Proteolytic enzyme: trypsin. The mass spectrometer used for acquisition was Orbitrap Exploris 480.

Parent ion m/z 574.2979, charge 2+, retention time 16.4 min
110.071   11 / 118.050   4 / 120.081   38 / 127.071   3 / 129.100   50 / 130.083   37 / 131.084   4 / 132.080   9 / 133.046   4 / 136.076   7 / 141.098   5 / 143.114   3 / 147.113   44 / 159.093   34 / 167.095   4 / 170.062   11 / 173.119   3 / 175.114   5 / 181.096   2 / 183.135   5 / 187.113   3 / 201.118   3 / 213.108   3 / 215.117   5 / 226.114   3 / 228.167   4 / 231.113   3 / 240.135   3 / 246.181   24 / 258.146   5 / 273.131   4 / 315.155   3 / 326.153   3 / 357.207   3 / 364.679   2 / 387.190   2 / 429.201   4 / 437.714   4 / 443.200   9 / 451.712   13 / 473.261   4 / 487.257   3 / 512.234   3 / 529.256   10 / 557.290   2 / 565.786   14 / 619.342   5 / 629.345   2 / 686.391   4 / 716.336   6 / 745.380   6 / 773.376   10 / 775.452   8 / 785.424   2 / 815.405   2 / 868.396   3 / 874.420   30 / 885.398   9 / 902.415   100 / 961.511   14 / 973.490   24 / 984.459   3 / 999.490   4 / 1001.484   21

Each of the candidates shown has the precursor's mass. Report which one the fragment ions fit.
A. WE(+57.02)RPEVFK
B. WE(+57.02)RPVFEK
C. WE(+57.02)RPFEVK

C
The b and y ions that match come to 6 for A, 6 for B and 11 for C.

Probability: 0.85
Not ruled out: (+57.02)-WERPFEVK (0.05)
Marked peaks (best match): 147.113 is y1, 246.181 is y2, 619.342 is y5, 775.452 is y6, 961.511 is y7, 529.256 is b3, 773.376 is b5, 387.190 is b5^2, 902.415 is b6, 451.712 is b6^2, 1001.484 is b7, 885.398 is b6-NH3, 443.200 is b6-NH3^2, 984.459 is b7-NH3, 745.380 is a5, 874.420 is a6, 973.490 is a7, 565.786 is p-NH3^2, 120.081 is Imm-F, 159.093 is Imm-W